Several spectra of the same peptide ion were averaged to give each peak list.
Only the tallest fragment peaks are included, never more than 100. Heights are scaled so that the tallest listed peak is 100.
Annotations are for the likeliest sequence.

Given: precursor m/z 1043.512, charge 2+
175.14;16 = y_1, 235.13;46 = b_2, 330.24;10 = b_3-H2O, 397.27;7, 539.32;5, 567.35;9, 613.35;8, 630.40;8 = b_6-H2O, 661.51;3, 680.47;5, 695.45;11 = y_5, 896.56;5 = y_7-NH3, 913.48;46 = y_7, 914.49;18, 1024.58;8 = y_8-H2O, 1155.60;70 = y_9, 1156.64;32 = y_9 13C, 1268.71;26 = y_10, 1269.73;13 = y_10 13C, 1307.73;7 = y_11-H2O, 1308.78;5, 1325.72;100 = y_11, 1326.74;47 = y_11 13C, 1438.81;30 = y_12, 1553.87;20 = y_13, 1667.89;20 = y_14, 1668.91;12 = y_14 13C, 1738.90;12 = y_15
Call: SFLANDLGLLESMEYDLR (confident, 99%)
Chemical formula: C92H144N22O31S; Matched intensity: 90%; Stretches of unproven order: S1-F2, L10-E11, S12-M13, E14-L17

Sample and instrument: Taxon: Zea mays. For these spectra the fragmentation method was HCD. Fragments were measured at unit resolution, so match them within 0.5 m/z.